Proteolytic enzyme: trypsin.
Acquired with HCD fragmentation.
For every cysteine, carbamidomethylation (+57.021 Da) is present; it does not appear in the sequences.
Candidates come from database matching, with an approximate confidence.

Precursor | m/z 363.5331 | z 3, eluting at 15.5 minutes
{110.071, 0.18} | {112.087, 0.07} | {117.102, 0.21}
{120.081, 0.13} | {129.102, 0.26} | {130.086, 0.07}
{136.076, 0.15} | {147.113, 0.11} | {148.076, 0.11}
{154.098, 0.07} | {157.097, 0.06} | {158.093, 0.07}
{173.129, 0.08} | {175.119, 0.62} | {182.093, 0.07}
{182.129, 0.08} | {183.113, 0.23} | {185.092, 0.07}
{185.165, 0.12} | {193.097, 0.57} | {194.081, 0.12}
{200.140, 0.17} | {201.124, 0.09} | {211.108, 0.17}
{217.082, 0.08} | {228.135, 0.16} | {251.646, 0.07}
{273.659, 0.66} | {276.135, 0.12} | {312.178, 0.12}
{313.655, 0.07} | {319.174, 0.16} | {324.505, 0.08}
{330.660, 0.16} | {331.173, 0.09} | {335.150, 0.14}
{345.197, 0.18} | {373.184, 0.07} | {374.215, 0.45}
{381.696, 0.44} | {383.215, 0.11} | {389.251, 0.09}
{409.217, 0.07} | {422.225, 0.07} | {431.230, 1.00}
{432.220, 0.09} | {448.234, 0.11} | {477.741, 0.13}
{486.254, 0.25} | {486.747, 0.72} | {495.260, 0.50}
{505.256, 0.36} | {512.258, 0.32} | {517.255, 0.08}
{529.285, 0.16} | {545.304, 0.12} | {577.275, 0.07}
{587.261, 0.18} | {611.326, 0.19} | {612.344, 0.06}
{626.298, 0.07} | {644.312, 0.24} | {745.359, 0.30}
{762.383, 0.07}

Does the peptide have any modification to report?
No modification to report.

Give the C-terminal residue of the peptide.
It is arginine (R).

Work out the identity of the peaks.
y1: 175.119
y4 2+: 273.659
y5 2+: 331.173
y6: 762.383
y6 2+: 381.696
y7 2+: 431.230
y8 2+: 495.260
b2: 228.135
y1-NH3: 158.093
y4-NH3: 529.285
y5-NH3: 644.312
y6-NH3: 745.359
y6-NH3 2+: 373.184
y7-H2O 2+: 422.225
y8-H2O 2+: 486.254
y8-NH3 2+: 486.747
b2-NH3: 211.108
a2: 200.140
int. VT-CO: 173.129
int. VT-H2O: 183.113
int. VT: 201.124
int. TD: 217.082
Imm-R-NH3: 112.087

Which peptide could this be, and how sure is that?
VQVTDTNRR [firm, 99%]

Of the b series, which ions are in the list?
b2.

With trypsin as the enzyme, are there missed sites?
The enzyme failed to cut after R8, giving a count of 1.

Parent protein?
Exocyst complex component 6 (EXOC6, Q8TAG9), residues 92 to 100.

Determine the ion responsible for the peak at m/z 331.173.
Peak at m/z 331.173, assigned y5 2+: the last 5 residues (DTNRR), charge 2+.